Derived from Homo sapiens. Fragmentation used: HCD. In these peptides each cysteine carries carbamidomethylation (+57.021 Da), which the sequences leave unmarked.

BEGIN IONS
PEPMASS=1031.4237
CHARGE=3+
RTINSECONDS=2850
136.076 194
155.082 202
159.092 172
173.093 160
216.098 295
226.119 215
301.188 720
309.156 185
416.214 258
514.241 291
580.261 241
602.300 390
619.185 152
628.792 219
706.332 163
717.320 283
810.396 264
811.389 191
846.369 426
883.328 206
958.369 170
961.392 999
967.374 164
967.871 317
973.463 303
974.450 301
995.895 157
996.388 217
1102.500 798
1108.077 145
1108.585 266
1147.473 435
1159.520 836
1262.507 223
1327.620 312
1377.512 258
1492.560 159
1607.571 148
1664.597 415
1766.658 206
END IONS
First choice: TAFGHPQAYQ(+0.98)GPATGDDDDWDEDWDGPK
Estimated probability: 75%
Next best: TAFGHPQ(+0.98)AYQGPATGDDDDWDEDWDGPK, 25%
The site of the modification is ambiguous.
Protein: Sorting nexin-9 (SNX9, Q9Y5X1)
What each peak is for the first candidate:
| m/z | ion |
|---|---|
| 961.392 | y8+ |
| 1159.520 | b11+ |
| 1102.500 | b10+ |
| 301.188 | y3+ |
| 1147.473 | y9+ |
| 846.369 | y7+ |
| 1664.597 | y14+ |
| 602.300 | y5+ |
| 967.871 | y17++ isotope |
| 1327.620 | b13+ |
| 973.463 | b9+ |
| 514.241 | b5+ |
| 717.320 | y6+ |
| 810.396 | b8+ |
| 416.214 | y4+ |
| 1377.512 | y11+ |
| 580.261 | b11++ |
| 1262.507 | y10+ |
| 628.792 | b12++ |
| 996.388 | y18++ isotope |
| 226.119 | int. PQ |
| 883.328 | y15++ |
| 155.082 | b2-H2O+ |
| 136.076 | imm. Y |
| 159.092 | imm. W |
| 958.369 | y17-H2O++ |
| 967.374 | y17++ |
| 173.093 | b2+ |
| 1492.560 | y12+ |
| 995.895 | y18++ |
| 1607.571 | y13+ |